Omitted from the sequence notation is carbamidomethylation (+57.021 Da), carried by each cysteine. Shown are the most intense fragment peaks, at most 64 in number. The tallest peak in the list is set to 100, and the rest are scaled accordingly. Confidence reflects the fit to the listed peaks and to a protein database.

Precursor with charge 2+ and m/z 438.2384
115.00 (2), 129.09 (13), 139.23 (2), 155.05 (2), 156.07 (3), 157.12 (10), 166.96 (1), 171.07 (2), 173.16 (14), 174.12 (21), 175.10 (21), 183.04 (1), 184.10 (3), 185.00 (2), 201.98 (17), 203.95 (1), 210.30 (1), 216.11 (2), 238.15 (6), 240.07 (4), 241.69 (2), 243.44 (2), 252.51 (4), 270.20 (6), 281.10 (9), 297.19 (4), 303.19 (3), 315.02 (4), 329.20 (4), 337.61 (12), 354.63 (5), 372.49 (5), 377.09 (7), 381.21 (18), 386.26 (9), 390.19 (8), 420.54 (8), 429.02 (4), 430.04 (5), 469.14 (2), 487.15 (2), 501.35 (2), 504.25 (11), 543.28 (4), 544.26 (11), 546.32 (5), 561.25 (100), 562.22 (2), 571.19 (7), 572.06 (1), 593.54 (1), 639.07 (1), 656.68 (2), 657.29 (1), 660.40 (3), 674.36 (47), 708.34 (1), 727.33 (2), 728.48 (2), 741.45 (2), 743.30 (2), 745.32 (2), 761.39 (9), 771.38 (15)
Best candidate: NSLGNSKR
Match probability: 0.99
Chemical formula: C34H62N14O13
Calculated monoisotopic mass: 874.4621 Da
Bonds covered: 7 of 7
Measured neutral mass: 874.462 Da
Annotation:
y1-H2O: 157.12
a2: 174.12
y1: 175.10
b2-H2O: 184.10
b2: 201.98
y5++: 281.10
b3-H2O: 297.19
y2: 303.19
b3: 315.02
y6++: 337.61
y7++: 381.21
y3: 390.19
y4: 504.25
y5-H2O: 543.28
y5-NH3: 544.26
y5: 561.25
y5 iso1: 562.22
y6: 674.36
y7: 761.39

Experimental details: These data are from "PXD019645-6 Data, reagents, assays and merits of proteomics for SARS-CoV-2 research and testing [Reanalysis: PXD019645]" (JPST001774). The data also support Vero E6 genome annotation and spectral libraries for DIA and PRM assays of viral proteins. Digested with trypsin. Mass spectrometer: Orbitrap Fusion Lumos. Fragment masses are of low resolution, good to about 0.5 m/z.